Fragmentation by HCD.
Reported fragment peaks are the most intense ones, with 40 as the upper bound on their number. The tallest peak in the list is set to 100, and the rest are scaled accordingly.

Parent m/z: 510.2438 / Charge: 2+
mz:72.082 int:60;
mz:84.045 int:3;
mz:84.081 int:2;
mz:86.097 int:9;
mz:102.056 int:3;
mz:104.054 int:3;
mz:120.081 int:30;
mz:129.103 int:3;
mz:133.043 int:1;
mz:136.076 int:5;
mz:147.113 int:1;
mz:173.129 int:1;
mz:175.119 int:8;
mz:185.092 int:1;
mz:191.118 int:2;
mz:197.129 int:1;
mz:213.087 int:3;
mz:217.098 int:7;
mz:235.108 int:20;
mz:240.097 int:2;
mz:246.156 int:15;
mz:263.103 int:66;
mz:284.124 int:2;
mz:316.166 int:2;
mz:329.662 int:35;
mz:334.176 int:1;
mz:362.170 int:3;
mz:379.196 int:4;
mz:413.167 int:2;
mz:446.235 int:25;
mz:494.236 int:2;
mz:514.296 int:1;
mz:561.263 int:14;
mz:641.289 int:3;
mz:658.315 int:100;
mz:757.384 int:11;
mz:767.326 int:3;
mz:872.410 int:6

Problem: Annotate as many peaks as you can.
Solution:
  72.08 Imm-V
  84.05 Imm-E-H2O
  102.06 Imm-E
  120.08 Imm-F
  175.12 y1
  185.09 int(PD-CO)
  197.13 int(VP)
  213.09 int(PD)
  235.11 a2
  246.16 y2
  263.10 b2
  284.12 int(PDA)
  329.66 y6++
  334.18 a3
  362.17 b3
  379.20 y7++
  413.17 int(PDAE)
  446.24 y4
  561.26 y5
  641.29 y6-NH3
  658.32 y6
  757.38 y7
  872.41 y8

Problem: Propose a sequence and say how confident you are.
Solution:
- FDVPDAEAR - confident, 99%

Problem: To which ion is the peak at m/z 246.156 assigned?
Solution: That's y2 at m/z 246.156, in other words the last 2 residues (AR), charge 1+.

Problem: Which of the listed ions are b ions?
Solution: b2 and b3.

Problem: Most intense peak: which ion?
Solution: The m/z 658.315 peak is y6, meaning the last 6 residues (PDAEAR), charge 1+.